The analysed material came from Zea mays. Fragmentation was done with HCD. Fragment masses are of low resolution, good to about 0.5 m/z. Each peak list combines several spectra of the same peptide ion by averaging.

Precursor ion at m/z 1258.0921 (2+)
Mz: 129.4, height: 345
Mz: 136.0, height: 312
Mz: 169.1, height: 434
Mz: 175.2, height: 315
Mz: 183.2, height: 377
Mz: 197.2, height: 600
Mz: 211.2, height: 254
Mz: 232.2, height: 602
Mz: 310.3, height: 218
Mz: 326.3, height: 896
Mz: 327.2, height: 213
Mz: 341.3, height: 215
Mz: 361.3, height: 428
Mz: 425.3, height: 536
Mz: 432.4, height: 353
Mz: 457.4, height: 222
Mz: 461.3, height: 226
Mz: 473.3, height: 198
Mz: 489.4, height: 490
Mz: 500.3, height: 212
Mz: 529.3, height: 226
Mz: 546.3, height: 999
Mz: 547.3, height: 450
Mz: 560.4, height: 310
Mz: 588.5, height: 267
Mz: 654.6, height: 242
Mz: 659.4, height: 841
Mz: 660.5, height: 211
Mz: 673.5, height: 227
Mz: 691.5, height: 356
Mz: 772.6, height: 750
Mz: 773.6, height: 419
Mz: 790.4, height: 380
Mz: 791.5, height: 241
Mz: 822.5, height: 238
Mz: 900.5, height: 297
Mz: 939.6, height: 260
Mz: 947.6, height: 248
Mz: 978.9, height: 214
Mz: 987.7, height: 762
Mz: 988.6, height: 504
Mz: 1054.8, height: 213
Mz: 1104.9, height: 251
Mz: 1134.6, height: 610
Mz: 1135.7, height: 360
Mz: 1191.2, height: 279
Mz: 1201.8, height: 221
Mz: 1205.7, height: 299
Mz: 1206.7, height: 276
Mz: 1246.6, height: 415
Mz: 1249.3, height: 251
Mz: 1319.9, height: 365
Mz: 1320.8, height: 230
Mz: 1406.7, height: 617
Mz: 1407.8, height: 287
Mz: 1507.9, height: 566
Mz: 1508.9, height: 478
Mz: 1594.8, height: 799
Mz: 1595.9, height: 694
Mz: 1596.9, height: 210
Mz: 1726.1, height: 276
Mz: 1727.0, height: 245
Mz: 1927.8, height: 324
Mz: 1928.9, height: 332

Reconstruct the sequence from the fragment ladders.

The 2+ precursor at m/z 1258.0921 corresponds to a neutral mass of 2514.170 Da.

Here is the y series, read from the C-terminus and starting from water plus a proton (19.018):
y1 175.2: +156.2 = R
y2 232.2: +57.0 = G
y3 361.3: +129.1 = E
y4 432.4: +71.1 = A
y5 546.3: +113.9 = N
y6 659.4: +113.1 = L/I
y7 772.6: +113.2 = L/I
y8 900.5: +127.9 = K/Q
y9 987.7: +87.2 = S
y10 1134.6: +146.9 = F
y11 1205.7: +71.1 = A
y12 1319.9: +114.2 = N
y13 1406.7: +86.8 = S
y14 1507.9: +101.2 = T
y15 1594.8: +86.9 = S
y(n) 1927.8: +333.0 = a gap that fits F + W, or M(+15.99) + W (order open)
From the final y ion to the whole peptide (MH+): 587.4 = an unread stretch

b ions read from the N-terminal end; the starting point is a proton (1.007):
b2 197.2: +196.2 = a gap that fits P + V (order open)
b3 310.3: +113.1 = L/I
b4 425.3: +115.0 = D
b5 588.5: +163.2 = Y
b7 790.4: +201.9 = a gap that fits A + M, or C + V, or D + S, or T + T (order open)

Between the cleavages of b 790.4 and y 1594.8, by the precursor mass: 131.0 = M

These singly charged ions give only part of the sequence: <gap 196.2>LDY<gap 201.9>MSTSNAFS(K/Q)LLNAEGR. Each L may be isoleucine.

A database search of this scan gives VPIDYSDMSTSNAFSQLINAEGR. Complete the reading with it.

VP accounts for the 196.2 gap (calc. 196.121).
SD accounts for the 201.9 gap (calc. 202.059).
Total: 2514.170 Da calculated, 2514.170 Da from the precursor.

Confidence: 0.99
Fragment assignments: imm Y 136.0; a2 169.1; y1 175.2; b2 197.2; y2 232.2; b3 310.3; y3 361.3; b4 425.3; y4 432.4; y5-17 529.3; y5 546.3; y5 iso1 547.3; a5 560.4; b5 588.5; y6 659.4; y6 iso1 660.5; y7 772.6; y7 iso1 773.6; b7 790.4; b7 iso1 791.5; y8 900.5; y9 987.7; y9 iso1 988.6; y10 1134.6; y10 iso1 1135.7; y11 1205.7; y11 iso1 1206.7; p-18^2 1249.3; y12 1319.9; y12 iso1 1320.8; y13 1406.7; y13 iso1 1407.8; y14 1507.9; y14 iso1 1508.9; y15 1594.8; y15 iso1 1595.9; y18 1927.8; y18 iso1 1928.9